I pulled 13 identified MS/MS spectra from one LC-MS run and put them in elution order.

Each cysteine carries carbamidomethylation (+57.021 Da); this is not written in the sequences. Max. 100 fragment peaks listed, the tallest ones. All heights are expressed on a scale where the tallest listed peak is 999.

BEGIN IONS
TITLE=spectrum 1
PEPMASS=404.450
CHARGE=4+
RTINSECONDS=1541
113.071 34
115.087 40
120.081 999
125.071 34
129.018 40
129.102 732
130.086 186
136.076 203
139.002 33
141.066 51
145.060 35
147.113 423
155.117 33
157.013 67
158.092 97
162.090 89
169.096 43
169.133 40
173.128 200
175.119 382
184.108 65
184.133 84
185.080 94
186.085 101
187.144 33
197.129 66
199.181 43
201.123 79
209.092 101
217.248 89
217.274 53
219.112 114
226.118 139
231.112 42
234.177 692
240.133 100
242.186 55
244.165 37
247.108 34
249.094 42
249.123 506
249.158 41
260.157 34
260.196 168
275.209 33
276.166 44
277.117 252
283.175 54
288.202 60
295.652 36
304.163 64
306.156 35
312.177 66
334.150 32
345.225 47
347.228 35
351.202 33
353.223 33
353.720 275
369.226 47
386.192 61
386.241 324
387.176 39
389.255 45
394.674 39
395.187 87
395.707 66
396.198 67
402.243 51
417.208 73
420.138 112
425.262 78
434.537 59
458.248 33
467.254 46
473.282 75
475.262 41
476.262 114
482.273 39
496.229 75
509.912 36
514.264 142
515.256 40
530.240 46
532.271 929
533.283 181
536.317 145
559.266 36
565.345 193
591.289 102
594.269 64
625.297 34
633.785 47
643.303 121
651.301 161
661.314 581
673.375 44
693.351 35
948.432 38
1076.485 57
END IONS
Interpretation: ANKPQQDCHFTIR [0.99]
Modified residues: only the fixed ones; Monoisotopic mass: 1613.7733 Da; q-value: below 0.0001; Protein match: Mitochondrial intermediate peptidase (Mipep, A6H611); Species: Mus musculus; Residues the ladder does not order: P4-Q5
Ions assigned: 120.08 imm. F; 175.12 y1; 651.30 y10(2+); 536.32 y4; 186.09 b2; 158.09 a2; 417.21 y6(2+); 594.27 y9-NH3(2+); 288.20 y2; 434.54 y10(3+); 1076.49 y8; 530.24 y8-NH3(2+); 389.26 y3; 673.38 y5; 515.26 y12(3+); 948.43 y7

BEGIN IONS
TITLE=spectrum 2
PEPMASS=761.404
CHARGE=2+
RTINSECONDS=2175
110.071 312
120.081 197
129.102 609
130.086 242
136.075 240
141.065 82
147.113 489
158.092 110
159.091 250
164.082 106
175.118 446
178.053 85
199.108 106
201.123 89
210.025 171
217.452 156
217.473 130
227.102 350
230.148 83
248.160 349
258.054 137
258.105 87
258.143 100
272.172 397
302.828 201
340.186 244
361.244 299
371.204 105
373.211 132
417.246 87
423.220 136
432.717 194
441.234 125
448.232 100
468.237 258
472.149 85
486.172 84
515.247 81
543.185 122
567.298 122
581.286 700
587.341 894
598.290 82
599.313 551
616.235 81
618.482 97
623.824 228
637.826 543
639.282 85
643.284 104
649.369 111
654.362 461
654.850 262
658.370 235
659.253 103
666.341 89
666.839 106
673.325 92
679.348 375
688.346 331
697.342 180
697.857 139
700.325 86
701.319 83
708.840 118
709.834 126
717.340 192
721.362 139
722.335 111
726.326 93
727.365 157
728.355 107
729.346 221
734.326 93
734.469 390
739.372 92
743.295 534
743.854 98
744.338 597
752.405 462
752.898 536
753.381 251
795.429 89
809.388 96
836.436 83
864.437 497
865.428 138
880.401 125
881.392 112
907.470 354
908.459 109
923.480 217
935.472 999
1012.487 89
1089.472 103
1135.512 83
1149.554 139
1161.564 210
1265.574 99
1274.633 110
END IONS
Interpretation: VDRLDGAHAPELTK [0.99]
Modified residues: none; Monoisotopic mass: 1520.7947 Da; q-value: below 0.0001; Protein match: Glutaredoxin-3 (Glrx3, Q9CQM9); Species: Mus musculus; Residues the ladder does not order: V1-D2, L4-D5, G6-A7, P10-E11
Ions assigned: 935.47 b9; 587.34 y5; 581.29 b11(2+); 129.10 y1-H2O; 599.31 b5; 637.83 b12(2+); 752.90 p-NH3(2+); 864.44 b8; 147.11 y1; 752.41 p-H2O(2+); 654.36 y12(2+); 679.35 b13-H2O(2+); 907.47 a9; 227.10 internal PE; 248.16 y2; 688.35 b13(2+); 110.07 imm. H; 361.24 y3; 468.24 b9(2+); 340.19 internal PEL; 130.09 y1-NH3; 658.37 y6; 923.48 y9; 1161.56 b11; 432.72 b8(2+); 727.37 b7; 441.23 internal PELT; 567.30 y11-H2O(2+); 1274.63 b12; 199.11 internal PE-CO; 371.20 b3; 795.43 y7; 836.44 a8; 230.15 y2-H2O

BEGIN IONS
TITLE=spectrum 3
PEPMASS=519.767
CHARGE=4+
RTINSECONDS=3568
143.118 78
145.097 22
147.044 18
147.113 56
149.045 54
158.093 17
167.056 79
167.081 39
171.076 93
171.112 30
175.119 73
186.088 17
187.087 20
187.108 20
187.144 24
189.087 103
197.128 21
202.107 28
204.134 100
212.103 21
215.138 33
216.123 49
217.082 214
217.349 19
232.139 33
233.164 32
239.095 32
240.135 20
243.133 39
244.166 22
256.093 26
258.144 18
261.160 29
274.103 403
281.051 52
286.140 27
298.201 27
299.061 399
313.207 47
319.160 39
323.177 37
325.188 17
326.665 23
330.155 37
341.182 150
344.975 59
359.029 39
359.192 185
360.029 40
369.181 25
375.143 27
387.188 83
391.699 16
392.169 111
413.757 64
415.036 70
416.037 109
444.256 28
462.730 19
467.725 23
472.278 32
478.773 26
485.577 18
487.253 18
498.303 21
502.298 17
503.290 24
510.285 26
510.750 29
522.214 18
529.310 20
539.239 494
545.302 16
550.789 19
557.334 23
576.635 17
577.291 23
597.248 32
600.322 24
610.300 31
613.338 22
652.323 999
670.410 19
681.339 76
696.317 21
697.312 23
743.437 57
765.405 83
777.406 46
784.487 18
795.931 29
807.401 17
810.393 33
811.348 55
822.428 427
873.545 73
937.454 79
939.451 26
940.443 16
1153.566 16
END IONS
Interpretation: YGQHPNIITLKDVYDDGK [0.90]
Modified residues: none; Monoisotopic mass: 2075.0324 Da; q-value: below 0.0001; Residues the ladder does not order: Y1-Q3, P5-N6, T9-L10, Y14-D15
Ions assigned: 204.13 y2; 147.11 y1; 811.35 y7; 319.16 y3; 810.39 b7; 597.25 y5; 795.93 y14(2+); 939.45 y8; 697.31 b6; 577.29 y10(2+); 696.32 y6; 187.11 y2-NH3; 576.64 y15(3+); 1153.57 y10

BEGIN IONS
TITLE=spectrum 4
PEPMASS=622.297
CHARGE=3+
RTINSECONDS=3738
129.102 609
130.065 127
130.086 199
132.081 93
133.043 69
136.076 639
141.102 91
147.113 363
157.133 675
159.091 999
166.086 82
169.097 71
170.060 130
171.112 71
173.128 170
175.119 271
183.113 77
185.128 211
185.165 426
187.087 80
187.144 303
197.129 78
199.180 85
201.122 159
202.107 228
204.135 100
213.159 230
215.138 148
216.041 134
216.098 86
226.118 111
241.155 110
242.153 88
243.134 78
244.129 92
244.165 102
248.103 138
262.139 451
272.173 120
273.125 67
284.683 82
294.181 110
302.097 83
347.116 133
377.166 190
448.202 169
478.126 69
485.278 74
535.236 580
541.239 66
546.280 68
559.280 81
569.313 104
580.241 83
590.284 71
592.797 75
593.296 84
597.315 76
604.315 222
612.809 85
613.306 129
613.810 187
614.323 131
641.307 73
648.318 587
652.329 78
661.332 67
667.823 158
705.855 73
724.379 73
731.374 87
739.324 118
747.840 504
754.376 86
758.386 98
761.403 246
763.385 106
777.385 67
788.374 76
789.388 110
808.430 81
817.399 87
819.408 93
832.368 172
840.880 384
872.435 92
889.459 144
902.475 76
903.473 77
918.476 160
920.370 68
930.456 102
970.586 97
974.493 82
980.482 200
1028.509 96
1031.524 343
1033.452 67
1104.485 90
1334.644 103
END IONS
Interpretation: ALWCSDDKQILSADDK [0.99]
Modified residues: only the fixed ones; Monoisotopic mass: 1863.8673 Da; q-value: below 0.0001; Protein match: Serine-threonine kinase receptor-associated protein (Strap, Q9Z1Z2); Species: Mus musculus; Residues the ladder does not order: A1-L2, S5-K8
Ions assigned: 159.09 imm. W; 157.13 a2; 129.10 y1-H2O; 648.32 y6; 535.24 y5; 747.84 y13(2+); 262.14 y2; 840.88 y14(2+); 147.11 y1; 761.40 y7; 185.13 b2; 130.09 y1-NH3; 377.17 y3; 832.37 y14-NH3(2+); 448.20 y4; 667.82 y12(2+); 889.46 y8; 739.32 y13-NH3(2+); 1334.64 y12; 244.13 y2-H2O; 872.44 y8-NH3; 1104.49 b9; 302.10 internal ADD; 478.13 internal CSDD; 133.04 imm. C(cam)

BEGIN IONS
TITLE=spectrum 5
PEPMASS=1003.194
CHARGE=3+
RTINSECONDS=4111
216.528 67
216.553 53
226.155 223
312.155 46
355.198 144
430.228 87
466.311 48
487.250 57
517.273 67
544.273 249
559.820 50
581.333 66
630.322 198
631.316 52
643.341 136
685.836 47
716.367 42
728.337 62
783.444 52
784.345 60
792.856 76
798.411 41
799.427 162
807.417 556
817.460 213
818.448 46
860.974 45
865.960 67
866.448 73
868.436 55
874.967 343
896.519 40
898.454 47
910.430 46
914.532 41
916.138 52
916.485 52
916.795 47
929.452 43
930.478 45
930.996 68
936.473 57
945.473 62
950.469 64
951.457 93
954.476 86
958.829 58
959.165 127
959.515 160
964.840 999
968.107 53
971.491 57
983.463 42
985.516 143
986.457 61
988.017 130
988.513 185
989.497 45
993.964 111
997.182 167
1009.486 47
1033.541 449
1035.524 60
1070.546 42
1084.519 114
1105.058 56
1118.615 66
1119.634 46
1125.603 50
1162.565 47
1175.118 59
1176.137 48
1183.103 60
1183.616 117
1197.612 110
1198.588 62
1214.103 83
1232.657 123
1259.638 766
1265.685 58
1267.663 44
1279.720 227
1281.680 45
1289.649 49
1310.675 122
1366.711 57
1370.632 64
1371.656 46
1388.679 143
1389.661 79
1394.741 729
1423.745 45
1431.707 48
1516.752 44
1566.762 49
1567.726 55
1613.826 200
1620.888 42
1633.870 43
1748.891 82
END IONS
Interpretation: DPVLRPGVLGNFEPKEPEPHGVVGGPGEK [0.99]
Modified residues: none; Monoisotopic mass: 3006.5563 Da; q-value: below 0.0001; Protein match: N-acetylgalactosaminyltransferase 7 (Galnt7, Q80VA0); Species: Mus musculus; Residues the ladder does not order: D1-V3, L4-R5, P6-N11, P14-K15, P17-E18, P19-H20, G21-V22, P26-G27, E28-K29
Ions assigned: 1259.64 y13; 1394.74 b13; 807.42 y16(2+); 1033.54 y11; 874.97 b16(2+); 544.27 y6; 226.16 internal PK; 817.46 b8-NH3; 1613.83 y16; 630.32 y13(2+); 988.51 b18(2+) M+1; 997.18 p-H2O(3+); 799.43 y9; 355.20 internal EPK; 1388.68 y14; 643.34 y7; 988.02 b18(2+); 1232.66 b23(2+); 430.23 y4; 1214.10 y24(2+); 866.45 b16-NH3(2+); 517.27 y11(2+); 865.96 b16-H2O(2+); 581.33 b5; 945.47 y18(2+); 1183.10 b22(2+); 1265.69 b12; 1366.71 b27(2+); 487.25 y5; 1105.06 b20(2+); 559.82 b11(2+); 466.31 internal PVLR; 685.84 y14-H2O(2+); 312.16 b3; 1371.66 y14-NH3; 798.41 y16-H2O(2+)

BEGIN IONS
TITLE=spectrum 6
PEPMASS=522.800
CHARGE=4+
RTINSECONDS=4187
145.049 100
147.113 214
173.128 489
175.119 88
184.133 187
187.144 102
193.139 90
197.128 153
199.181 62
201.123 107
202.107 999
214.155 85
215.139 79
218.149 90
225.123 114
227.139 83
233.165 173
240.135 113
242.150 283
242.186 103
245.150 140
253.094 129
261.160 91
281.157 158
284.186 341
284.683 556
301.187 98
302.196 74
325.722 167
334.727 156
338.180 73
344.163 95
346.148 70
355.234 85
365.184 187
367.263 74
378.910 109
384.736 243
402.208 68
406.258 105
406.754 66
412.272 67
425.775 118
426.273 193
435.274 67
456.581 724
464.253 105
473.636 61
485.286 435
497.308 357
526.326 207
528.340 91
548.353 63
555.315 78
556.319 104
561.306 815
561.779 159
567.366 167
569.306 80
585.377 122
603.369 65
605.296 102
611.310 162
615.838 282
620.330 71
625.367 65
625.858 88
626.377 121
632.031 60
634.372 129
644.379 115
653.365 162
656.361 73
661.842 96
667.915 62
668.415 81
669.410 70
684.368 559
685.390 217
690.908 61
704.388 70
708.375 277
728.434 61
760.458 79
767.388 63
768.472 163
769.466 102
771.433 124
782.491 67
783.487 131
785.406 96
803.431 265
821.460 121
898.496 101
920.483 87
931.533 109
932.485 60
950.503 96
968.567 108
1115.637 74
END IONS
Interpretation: IQLKPTSIEKEIFPVM[Oxidation]AK [0.99]
Modified residues: oxidation on M16; Monoisotopic mass: 2087.1700 Da; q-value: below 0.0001; Protein match: Mannose-1-phosphate guanylyltransferase catalytic subunit beta (Gmppb, Q8BTZ7); Species: Mus musculus; Residues the ladder does not order: I1-Q2, P5-S7, I8-K10
Ions assigned: 561.31 y5; 497.31 y5-CH4SO; 242.15 b2; 708.38 y6; 803.43 y14(2+); 384.74 b7(2+); 147.11 y1; 365.18 y3; 233.17 b4-H2O(2+); 281.16 y5(2+); 634.37 b11(2+); 771.43 y14-CH4SO(2+); 821.46 y7; 644.38 y6-CH4SO; 225.12 b2-NH3; 201.12 y2-NH3; 464.25 y4; 301.19 y3-CH4SO; 950.50 y8; 344.16 internal PVM[Oxidation]; 218.15 y2; 625.86 b11-NH3(2+); 214.16 a2; 355.23 b3; 656.36 internal PTSIEK; 625.37 b11-H2O(2+); 690.91 b12(2+); 932.49 y8-H2O

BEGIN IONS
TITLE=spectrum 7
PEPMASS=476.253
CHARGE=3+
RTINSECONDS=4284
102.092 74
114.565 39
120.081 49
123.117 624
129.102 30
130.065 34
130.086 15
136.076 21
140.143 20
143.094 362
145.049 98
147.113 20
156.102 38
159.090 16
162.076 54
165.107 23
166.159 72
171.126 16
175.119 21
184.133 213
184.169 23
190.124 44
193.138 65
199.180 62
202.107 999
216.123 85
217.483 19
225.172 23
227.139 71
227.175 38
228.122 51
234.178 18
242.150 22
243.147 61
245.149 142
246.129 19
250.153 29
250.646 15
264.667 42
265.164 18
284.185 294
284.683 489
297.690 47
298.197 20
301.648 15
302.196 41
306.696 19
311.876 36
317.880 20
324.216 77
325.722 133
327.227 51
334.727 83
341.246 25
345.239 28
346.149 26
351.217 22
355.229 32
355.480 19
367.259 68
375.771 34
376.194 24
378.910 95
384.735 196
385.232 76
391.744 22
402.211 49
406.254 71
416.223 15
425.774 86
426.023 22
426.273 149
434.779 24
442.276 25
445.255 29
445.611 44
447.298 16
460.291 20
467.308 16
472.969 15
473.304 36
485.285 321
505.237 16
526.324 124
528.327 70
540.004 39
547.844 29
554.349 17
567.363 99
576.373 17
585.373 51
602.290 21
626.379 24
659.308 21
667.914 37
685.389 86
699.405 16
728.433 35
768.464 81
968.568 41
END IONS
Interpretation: LIIQWNGPESNR [0.90]
Modified residues: none; Monoisotopic mass: 1425.7365 Da; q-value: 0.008; Protein match: Villin-1 (Vil1, Q62468); Species: Mus musculus; Residues the ladder does not order: I3-N6, S10-N11
Ions assigned: 199.18 a2; 227.18 b2; 376.19 y3; 659.31 y6; 602.29 y5; 175.12 y1; 159.09 imm. W; 505.24 y4; 301.65 y5(2+)

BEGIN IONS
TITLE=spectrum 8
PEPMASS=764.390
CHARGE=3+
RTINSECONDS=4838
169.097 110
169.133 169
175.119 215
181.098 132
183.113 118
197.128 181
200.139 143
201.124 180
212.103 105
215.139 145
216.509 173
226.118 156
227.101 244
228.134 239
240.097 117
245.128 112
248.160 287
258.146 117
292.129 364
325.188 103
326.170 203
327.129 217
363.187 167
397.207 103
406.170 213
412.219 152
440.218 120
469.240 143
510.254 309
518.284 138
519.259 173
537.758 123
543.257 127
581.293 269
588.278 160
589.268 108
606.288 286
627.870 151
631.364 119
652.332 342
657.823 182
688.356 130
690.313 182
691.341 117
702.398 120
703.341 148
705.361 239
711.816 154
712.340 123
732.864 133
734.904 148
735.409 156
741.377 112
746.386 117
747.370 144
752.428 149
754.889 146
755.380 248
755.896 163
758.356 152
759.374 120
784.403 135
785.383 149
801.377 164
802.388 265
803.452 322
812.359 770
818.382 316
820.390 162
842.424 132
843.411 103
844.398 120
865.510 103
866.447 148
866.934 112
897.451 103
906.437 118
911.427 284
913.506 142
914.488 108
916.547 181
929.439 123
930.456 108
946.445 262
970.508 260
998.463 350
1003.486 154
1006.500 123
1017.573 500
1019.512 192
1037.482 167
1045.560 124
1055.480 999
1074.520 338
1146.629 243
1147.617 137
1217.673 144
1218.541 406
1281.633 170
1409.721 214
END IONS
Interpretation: QREEFQQQATELTAIIEEK [0.90]
Modified residues: none; Monoisotopic mass: 2290.1441 Da; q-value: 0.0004; Protein match: Golgin subfamily A member 1 (Golga1, Q9CW79); Species: Mus musculus; Residues the ladder does not order: Q1-E4, I16-K19
Ions assigned: 803.45 y7; 818.38 b6; 946.45 b7; 1146.63 y10; 690.31 b5; 916.55 y8; 866.45 y15-NH3(2+); 1217.67 y11; 518.28 y4; 543.26 b4; 1045.56 y9; 537.76 b8(2+); 702.40 y6; 631.36 y5; 258.15 y2-H2O; 930.46 y16-H2O(2+)
Likely co-fragmented peptide: YQNLSPVGSGAYGSVCAAFDTK, 3+, precursor 764.69. Ions: 248.16 y2; 292.13 b2; 363.19 y3; 510.25 y4; 519.26 b4; 581.29 y5; 606.29 b5; 652.33 y6; 703.34 b6; 812.36 y7; 911.43 y8; 998.46 y9; 1003.49 b10; 1055.48 y10; 1074.52 b11

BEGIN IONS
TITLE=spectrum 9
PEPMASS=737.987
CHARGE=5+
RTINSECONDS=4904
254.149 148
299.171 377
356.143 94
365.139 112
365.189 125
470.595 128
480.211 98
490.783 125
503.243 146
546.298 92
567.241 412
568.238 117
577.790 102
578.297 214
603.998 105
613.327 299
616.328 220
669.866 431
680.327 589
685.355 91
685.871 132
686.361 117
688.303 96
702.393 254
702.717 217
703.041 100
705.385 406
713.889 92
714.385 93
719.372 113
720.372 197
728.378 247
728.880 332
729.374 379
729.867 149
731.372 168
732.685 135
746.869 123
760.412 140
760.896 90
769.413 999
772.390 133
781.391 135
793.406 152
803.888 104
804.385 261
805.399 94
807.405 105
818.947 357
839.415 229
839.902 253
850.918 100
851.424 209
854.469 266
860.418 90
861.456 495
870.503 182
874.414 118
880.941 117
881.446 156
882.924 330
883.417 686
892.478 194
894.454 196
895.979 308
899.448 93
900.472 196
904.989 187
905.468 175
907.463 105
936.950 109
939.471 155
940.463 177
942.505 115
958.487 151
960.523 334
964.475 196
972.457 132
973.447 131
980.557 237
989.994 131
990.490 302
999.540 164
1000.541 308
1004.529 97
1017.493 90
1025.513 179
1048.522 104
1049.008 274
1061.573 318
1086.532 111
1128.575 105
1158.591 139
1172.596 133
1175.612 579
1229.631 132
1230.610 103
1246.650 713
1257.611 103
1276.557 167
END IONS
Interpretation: KQSKPVTTPEEIAQVATISANGDKDIGNIISDAM[Oxidation]K [0.99]
Modified residues: oxidation on M34; Monoisotopic mass: 3684.8880 Da; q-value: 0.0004; Protein match: 60 kDa heat shock protein, mitochondrial (Hspd1, P63038); Species: Mus musculus; Residues the ladder does not order: K1-T8, P9-E11, G22-I26, A33-K35
Ions assigned: 769.41 b14(2+); 680.33 y6; 669.87 b12(2+); 567.24 y5; 705.39 b13(2+); 818.95 b15(2+); 882.92 y17(2+); 895.98 b17-H2O(2+); 990.49 y19(2+) M+1; 613.33 b11(2+); 854.47 b16(2+); 839.42 y16(2+); 616.33 y6-CH4SO; 964.48 y9; 900.47 y9-CH4SO; 904.99 b17(2+); 870.50 b8; 1025.51 y20(2+); 939.47 y18(2+); 793.41 y7; 503.24 y5-CH4SO; 760.41 b14-H2O(2+); 989.99 y19(2+); 470.60 b13(3+); 365.19 y3; 746.87 y14(2+); 874.41 y17-NH3(2+); 907.46 y8; 807.41 y16-CH4SO(2+); 803.89 y15(2+); 480.21 y4; 356.14 internal PEE; 546.30 b15(3+); 760.90 b14-NH3(2+)
Likely co-fragmented peptide: NLANTVTEEILEK, 2+, precursor 737.39. Ions: 299.17 b3; 861.46 y7; 960.52 y8; 972.46 b9; 1061.57 y9; 1175.61 y10; 1246.65 y11

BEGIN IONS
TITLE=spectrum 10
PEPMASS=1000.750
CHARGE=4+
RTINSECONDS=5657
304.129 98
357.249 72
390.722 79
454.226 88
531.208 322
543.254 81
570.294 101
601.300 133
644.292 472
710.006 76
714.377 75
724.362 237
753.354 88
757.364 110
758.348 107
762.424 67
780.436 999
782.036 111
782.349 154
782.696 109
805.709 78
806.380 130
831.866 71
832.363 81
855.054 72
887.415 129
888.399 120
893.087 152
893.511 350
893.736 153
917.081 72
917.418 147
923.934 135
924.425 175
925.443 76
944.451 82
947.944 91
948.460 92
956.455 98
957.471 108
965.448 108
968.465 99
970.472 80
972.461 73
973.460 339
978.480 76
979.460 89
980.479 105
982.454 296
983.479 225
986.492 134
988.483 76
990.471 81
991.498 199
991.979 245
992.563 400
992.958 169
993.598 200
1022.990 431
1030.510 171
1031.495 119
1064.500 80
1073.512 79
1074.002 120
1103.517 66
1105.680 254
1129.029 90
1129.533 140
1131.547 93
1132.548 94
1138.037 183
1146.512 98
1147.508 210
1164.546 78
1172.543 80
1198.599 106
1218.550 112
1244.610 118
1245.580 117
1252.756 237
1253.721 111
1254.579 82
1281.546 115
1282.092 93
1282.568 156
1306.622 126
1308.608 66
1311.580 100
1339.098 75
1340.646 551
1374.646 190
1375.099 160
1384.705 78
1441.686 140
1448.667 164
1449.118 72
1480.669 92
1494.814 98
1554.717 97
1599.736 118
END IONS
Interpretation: SVHDNHFCAVNPHFIAVVTECAGGGAFLVIPLHQTGK [0.90]
Modified residues: only the fixed ones; Monoisotopic mass: 3998.9672 Da; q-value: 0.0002; Protein match: Coronin-2A (Coro2a, Q8C0P5); Species: Mus musculus; Residues the ladder does not order: S1-N11, P12-F14, C21-A22, L28-V29, P31-L32, H33-K37
Ions assigned: 780.44 y7; 1022.99 b18(2+); 893.51 y8; 973.46 b17(2+); 1105.68 y10; 1252.76 y11; 1374.65 b26(2+); 1138.04 b20(2+); 893.09 b25(3+); 1129.53 b20-NH3(2+); 923.93 b16(2+); 888.40 b15(2+); 1281.55 b11; 570.29 y5; 1494.81 y15; 1282.09 b23(2+); 1129.03 b20-H2O(2+); 832.36 b14(2+) M+1; 1064.50 b19-H2O(2+); 390.72 y7(2+); 1073.51 b19(2+); 1339.10 b25(2+); 855.05 b23(3+); 831.87 b14(2+); 762.42 y7-H2O

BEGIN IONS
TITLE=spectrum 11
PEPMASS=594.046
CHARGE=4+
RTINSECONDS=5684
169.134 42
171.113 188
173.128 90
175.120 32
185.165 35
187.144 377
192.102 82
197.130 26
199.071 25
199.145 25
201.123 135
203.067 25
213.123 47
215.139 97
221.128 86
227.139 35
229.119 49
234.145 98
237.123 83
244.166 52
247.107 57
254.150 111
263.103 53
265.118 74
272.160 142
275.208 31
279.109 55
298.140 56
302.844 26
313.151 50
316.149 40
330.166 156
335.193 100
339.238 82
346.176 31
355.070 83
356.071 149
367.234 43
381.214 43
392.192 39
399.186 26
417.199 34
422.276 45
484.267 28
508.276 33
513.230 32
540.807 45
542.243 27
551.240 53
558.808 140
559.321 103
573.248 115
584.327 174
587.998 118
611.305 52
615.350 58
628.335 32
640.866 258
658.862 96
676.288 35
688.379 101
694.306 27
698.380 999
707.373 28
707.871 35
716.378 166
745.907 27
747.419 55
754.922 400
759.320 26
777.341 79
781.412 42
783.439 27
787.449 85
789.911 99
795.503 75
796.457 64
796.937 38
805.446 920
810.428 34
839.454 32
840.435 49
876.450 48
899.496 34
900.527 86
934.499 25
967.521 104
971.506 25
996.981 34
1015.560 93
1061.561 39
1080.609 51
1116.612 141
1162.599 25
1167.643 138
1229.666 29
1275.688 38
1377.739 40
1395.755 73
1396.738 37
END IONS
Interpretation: YTVGGSETFDSLTDLVEHFKK [0.99]
Modified residues: none; Monoisotopic mass: 2372.1536 Da; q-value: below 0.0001; Protein match: Tyrosine-protein phosphatase non-receptor type 6 (Ptpn6, P29351); Species: Mus musculus; Residues the ladder does not order: Y1-T2, V3-E7, E17-H18
Ions assigned: 716.38 y12(2+); 1116.61 y9; 558.81 y9(2+); 688.38 y5; 789.91 y13(2+); 658.86 y11(2+); 1015.56 y8; 900.53 y7; 787.45 y6; 237.12 a2; 777.34 b8-H2O; 265.12 b2; 615.35 y10(2+); 247.11 b2-H2O; 840.44 y14(2+); 422.28 y3; 676.29 b7-H2O; 707.87 y12-NH3(2+); 996.98 y18-NH3(2+); 508.28 y8(2+); 346.18 b3-H2O; 275.21 y2; 707.37 y12-H2O(2+); 694.31 b7

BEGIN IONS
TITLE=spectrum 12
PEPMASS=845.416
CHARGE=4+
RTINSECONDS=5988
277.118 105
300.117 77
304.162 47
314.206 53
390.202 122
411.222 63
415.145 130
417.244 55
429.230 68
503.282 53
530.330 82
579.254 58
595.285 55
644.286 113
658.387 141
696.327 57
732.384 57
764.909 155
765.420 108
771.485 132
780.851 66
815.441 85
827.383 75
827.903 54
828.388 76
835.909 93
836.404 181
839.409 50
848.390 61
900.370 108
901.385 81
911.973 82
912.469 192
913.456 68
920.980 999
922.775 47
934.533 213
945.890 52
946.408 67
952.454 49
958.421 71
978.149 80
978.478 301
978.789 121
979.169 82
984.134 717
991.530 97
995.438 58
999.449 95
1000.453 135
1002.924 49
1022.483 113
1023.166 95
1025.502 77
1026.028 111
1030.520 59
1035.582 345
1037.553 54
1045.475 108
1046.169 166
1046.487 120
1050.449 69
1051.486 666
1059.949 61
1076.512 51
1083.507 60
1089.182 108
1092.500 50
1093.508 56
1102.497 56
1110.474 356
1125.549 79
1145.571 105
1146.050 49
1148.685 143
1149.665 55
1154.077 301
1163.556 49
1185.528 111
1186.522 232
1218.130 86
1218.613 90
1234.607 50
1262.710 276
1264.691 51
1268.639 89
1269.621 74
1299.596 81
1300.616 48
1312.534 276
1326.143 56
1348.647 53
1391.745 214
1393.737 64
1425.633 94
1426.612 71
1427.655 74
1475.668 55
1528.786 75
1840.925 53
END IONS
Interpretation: ILSDPSDDTKGFFDPNTHENLTYLQLLER [0.99]
Modified residues: none; Monoisotopic mass: 3377.6416 Da; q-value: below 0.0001; Residues the ladder does not order: P5-S6, P15-N16, E28-R29
Ions assigned: 920.98 y15(2+); 984.13 y25(3+); 1051.49 y27(3+); 1035.58 y8; 1154.08 y19(2+); 978.48 y16(2+); 1262.71 y10; 1391.75 y11; 934.53 y7; 912.47 y15-NH3(2+); 764.91 y12(2+); 1148.69 y9; 658.39 y5; 771.49 y6; 415.15 internal DPSD; 1022.48 y26(3+); 644.29 internal PSDDTK; 1089.18 y28(3+); 1145.57 y19-NH3(2+); 1268.64 y21(2+); 1218.13 y20(2+); 815.44 y13(2+); 911.97 y15-H2O(2+); 530.33 y4; 1125.55 y18(2+); 300.12 internal SDP; 1528.79 y12; 1050.45 b19-NH3(2+); 429.23 b4; 411.22 b4-H2O; 1326.14 y22(2+); 417.24 y3; 314.21 b3; 1840.93 y15; 1163.56 b21-H2O(2+); 304.16 y2; 922.78 y23(3+)

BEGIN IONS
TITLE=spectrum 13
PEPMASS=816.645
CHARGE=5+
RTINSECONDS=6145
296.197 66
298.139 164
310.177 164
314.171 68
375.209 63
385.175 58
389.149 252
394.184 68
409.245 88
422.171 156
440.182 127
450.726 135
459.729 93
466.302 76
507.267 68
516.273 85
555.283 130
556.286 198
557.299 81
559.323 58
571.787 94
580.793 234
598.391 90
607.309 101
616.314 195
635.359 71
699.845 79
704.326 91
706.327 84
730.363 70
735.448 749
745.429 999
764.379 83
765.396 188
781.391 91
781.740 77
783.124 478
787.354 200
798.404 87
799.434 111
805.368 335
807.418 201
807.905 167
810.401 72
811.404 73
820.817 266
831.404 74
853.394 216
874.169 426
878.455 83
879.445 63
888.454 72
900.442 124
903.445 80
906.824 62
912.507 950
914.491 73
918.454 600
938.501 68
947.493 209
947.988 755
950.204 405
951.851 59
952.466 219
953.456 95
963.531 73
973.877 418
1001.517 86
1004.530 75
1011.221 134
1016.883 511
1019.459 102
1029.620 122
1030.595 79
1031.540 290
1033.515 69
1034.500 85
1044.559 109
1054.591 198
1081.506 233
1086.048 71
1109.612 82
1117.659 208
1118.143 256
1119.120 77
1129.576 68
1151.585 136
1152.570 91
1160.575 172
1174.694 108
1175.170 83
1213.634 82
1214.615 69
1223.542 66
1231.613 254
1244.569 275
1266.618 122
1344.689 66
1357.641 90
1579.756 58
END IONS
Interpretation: KDGSASGTTLLEALDCILPPTRPTDKPLRLPLQDVYK [0.90]
Modified residues: only the fixed ones; Monoisotopic mass: 4078.1773 Da; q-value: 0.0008; Protein match: Elongation factor 1-alpha 1 (Eef1a1, P10126); Species: Mus musculus; Residues the ladder does not order: K1-T8, P19-D25, K26-D34, Y36-K37
Ions assigned: 745.43 y19(3+); 912.51 y23(3+); 735.45 y12(2+); 918.45 b10; 1016.88 y26(3+); 783.12 y20(3+); 874.17 y22(3+); 973.88 y25(3+); 950.20 y24(3+); 805.37 b9; 1031.54 b11; 820.82 y21(3+); 1231.61 b13; 389.15 internal LDC; 580.79 b12(2+); 787.35 b9-H2O; 1054.59 y27(3+); 616.31 b13(2+); 1160.58 b12; 310.18 y2; 450.73 b10-H2O(2+); 900.44 b10-H2O; 607.31 b13-H2O(2+); 571.79 b12-H2O(2+); 459.73 b10(2+); 704.33 b8; 409.25 y3; 516.27 b11(2+); 730.36 b15(2+); 314.17 internal LEA; 507.27 b11-H2O(2+); 394.18 b9-H2O(2+); 1344.69 b14

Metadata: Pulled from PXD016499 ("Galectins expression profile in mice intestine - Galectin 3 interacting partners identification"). This one is from Mus musculus. Recorded for this sample: strain: C57BL/6; material: jejunum enterocytes. Proteolysis: trypsin. Fragmentation mode: HCD.